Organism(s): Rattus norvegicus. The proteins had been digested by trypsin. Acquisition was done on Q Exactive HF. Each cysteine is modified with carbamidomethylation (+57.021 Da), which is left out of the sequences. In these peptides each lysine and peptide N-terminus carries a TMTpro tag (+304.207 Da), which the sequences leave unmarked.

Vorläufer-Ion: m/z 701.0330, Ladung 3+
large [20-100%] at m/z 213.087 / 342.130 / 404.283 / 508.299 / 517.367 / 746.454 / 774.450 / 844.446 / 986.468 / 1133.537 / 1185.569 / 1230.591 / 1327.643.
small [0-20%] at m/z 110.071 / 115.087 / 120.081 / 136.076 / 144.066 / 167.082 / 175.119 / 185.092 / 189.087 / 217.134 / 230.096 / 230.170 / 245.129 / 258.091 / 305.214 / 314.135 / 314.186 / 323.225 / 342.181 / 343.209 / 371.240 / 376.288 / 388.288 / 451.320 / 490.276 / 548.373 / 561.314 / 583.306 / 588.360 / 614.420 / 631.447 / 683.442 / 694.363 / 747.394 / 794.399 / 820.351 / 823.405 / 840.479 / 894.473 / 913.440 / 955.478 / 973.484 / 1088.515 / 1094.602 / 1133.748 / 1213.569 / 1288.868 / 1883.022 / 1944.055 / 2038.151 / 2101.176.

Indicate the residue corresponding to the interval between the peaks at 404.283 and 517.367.
Between the peaks lies a gap of 113.084, matching leucine or isoleucine (L/I), for which the residue mass is 113.084.

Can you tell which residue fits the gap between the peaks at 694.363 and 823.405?
Gap: 129.042 | Match: glutamate (E) | Residue mass: 129.043

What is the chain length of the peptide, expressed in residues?
15 residues long.

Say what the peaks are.
y1 (175.119); y3 (371.240); y4 (508.299); y6 (694.363); y7 (823.405); y8 (986.468); y9 (1133.537); y10 (1230.591); y11 (1327.643); b1 (404.283); b2 (517.367); b3 (614.420); b4 (774.450); y10-NH3 (1213.569); a1 (376.288); a4 (746.454); int. PF-CO (217.134); int. PC-CO (230.096); int. PF (245.129); int. PC (258.091); int. PPF (342.181); imm. H (110.071); imm. F (120.081); imm. Y (136.076); cleaved tag (305.214)

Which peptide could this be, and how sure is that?
#1 VIPCPPFYEADHPVR (confident)

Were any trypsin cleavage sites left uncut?
No, none.

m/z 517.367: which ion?
m/z 517.367 = b2; the first 2 residues (VI), charge 1+.

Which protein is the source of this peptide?
Nucleoporin 214 (Nup214, D4ACK1), residues 228 to 242.